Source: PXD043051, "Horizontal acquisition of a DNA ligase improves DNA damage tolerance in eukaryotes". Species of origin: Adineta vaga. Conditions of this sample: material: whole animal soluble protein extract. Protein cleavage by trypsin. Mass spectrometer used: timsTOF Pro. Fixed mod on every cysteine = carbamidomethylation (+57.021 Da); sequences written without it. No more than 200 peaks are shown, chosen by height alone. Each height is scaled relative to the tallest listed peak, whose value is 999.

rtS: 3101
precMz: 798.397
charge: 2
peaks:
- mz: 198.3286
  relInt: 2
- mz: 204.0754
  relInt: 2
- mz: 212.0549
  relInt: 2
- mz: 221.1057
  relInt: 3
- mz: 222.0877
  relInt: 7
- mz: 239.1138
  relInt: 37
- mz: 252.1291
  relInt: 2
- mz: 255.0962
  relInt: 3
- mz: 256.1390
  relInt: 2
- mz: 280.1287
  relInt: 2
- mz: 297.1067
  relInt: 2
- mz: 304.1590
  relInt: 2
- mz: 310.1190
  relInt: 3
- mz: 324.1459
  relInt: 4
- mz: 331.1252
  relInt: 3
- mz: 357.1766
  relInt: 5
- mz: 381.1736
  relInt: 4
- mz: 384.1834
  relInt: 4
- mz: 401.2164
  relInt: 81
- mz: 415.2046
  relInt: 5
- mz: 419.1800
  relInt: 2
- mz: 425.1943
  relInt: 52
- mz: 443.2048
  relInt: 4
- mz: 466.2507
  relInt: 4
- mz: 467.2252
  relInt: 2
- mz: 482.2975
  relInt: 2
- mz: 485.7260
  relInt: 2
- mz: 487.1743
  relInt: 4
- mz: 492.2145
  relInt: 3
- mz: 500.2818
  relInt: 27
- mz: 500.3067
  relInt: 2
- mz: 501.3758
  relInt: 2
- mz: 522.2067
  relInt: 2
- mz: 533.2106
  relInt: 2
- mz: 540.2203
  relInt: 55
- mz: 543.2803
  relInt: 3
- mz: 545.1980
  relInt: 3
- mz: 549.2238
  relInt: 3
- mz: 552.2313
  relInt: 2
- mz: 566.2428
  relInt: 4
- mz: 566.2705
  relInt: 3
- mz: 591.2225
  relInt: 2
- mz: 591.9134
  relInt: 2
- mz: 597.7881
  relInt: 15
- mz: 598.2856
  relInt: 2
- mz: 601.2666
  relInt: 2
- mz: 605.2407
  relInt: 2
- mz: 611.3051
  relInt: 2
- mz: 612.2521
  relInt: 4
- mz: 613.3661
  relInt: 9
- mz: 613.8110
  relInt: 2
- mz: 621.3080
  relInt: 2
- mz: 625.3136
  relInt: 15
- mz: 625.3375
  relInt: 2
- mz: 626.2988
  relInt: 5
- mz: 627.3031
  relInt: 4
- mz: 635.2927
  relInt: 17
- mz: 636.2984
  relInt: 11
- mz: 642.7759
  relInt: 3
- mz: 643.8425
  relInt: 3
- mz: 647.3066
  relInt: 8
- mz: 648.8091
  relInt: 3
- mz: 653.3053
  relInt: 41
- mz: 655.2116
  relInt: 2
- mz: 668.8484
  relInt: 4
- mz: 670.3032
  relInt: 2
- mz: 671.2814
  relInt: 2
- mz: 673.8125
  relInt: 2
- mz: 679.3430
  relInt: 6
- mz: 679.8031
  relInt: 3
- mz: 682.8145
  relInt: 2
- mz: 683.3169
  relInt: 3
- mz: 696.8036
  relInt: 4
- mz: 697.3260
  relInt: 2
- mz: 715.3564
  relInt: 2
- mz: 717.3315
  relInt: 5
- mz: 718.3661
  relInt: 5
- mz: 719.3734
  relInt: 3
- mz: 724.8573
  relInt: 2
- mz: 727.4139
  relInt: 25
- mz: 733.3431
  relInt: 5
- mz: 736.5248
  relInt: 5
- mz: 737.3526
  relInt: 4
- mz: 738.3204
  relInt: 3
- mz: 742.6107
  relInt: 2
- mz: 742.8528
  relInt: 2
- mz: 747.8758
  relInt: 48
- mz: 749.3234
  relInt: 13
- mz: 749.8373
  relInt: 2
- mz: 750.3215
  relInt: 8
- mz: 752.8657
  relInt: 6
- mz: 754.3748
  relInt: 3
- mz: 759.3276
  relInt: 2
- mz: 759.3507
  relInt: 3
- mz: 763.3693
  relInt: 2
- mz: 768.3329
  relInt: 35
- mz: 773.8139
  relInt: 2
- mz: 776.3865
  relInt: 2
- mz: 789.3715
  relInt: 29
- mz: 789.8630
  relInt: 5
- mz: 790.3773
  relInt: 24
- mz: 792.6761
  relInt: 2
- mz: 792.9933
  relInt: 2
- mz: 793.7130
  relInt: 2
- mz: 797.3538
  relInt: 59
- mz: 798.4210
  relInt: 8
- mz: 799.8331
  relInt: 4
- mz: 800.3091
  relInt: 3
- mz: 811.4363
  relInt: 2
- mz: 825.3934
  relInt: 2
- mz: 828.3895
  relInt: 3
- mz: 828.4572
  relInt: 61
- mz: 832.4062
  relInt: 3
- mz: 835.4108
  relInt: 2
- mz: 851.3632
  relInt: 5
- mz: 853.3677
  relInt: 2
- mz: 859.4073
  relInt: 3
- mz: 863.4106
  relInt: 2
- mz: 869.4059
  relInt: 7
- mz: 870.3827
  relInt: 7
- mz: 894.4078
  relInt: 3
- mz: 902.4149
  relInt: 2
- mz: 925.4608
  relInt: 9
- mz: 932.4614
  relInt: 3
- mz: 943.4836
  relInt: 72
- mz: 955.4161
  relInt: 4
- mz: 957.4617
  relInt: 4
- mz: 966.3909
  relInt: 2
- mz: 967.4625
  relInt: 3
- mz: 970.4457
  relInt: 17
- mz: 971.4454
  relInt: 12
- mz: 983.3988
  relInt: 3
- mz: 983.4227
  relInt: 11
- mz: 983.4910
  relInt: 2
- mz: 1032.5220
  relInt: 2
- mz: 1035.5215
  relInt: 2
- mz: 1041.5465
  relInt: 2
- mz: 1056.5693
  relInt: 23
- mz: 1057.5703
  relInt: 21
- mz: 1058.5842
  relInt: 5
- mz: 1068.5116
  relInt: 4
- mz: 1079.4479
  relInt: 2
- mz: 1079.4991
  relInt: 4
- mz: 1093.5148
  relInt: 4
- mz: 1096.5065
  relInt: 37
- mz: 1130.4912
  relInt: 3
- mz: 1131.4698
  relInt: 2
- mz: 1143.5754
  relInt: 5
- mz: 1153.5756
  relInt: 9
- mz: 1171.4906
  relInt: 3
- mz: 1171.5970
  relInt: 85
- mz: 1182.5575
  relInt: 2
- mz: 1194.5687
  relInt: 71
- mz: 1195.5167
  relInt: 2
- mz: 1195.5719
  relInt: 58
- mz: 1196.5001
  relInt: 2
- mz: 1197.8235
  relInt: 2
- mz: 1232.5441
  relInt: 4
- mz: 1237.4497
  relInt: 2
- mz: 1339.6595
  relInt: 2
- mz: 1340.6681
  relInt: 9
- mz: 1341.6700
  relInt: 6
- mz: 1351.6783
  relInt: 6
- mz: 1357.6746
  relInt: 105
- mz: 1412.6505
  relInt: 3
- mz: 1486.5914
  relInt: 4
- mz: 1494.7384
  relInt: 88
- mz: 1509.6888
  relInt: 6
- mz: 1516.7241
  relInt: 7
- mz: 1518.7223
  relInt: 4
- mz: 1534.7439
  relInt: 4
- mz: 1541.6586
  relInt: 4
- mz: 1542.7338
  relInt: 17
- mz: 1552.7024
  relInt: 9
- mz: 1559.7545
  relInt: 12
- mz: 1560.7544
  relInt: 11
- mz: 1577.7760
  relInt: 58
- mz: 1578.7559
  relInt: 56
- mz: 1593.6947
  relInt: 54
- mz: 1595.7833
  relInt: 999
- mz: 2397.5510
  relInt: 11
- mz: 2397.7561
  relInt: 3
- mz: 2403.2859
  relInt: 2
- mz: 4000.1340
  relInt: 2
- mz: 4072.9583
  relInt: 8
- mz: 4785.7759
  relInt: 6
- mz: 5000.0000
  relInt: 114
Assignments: 304.16 y2, 401.22 y3, 500.28 y4, 613.37 y5, 727.41 y6, 828.46 y7, 943.48 y8, 1056.57 y9, 1171.60 y10, 1357.67 y11, 679.34 y11(2+), 1494.74 y12, 747.88 y12(2+), 239.11 b2, 425.19 b3, 540.22 b4, 653.31 b5, 768.33 b6, 983.42 b8, 492.21 b8(2+), 1096.51 b9, 811.44 y7-NH3, 1153.58 y10-H2O, 1339.66 y11-H2O, 221.11 b2-H2O, 522.21 b4-H2O, 635.29 b5-H2O, 851.36 b7-H2O, 966.39 b8-NH3, 625.31 a5, 1068.51 a9, 1595.78 precursor, 331.13 internal-DTN, 636.30 b5-H2O M+1, 1057.57 y9 M+1
Suggested sequence: THWDIDTNLVPER
Reliability: 0.99
Runners-up: none
PTMs: none
Precursor neutral mass: 1594.779 Da